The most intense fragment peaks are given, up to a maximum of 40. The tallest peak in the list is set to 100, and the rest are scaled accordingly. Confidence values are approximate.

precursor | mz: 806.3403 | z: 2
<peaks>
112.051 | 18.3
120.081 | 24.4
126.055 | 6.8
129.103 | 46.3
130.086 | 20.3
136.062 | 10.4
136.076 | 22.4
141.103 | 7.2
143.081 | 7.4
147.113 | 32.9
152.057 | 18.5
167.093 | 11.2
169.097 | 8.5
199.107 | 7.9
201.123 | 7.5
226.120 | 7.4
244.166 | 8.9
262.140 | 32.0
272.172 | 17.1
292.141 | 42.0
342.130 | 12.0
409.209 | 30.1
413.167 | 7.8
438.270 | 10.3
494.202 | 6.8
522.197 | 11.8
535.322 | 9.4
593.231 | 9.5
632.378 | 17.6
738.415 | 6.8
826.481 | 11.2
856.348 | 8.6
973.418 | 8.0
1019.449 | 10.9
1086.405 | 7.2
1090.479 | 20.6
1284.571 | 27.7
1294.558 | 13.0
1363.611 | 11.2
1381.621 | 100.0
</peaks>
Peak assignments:
147.113,y1+ +K
262.140,y2+ +D
409.209,y3+ +F
1019.449,y8+
1090.479,y9+ +A
1284.571,y10+ +H(+57.02)
1381.621,y11+ +P
522.197,b4+
593.231,b5+ +A
129.103,y1-H2O+
130.086,y1-NH3+
1363.611,y11-H2O+
1086.405,b9-H2O+
494.202,a4+
201.123,internal TV
292.141,internal PH(+57.02)
120.081,imm. F
136.076,imm. Y
Sequence: DDPH(+57.02)AC(+57.02)YSTVFDK (fairly confident, 85%); else other (doubtful, 15%)
Mods: carbamidomethylation on H4 and carbamidomethylation on C6
Error: -0.7 ppm
Bond coverage: 7 of 12
Protein match: Albumin (ALB, P02769)
Taxon: Bos taurus
Measured neutral mass: 1610.666 Da
Residues whose order the peaks leave open: C6-V10

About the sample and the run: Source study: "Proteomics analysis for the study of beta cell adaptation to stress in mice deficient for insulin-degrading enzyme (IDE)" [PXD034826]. Sample from Mus musculus. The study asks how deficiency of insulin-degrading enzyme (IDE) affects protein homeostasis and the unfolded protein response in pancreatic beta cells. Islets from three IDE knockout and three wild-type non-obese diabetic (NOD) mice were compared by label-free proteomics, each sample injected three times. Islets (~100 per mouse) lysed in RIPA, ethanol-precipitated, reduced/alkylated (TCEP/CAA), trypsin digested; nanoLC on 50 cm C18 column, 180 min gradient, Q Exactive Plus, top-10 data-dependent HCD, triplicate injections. Proteins were proteolysed with trypsin. Fragment m/z values are singly charged equivalents where a charge could be assigned, and as recorded otherwise.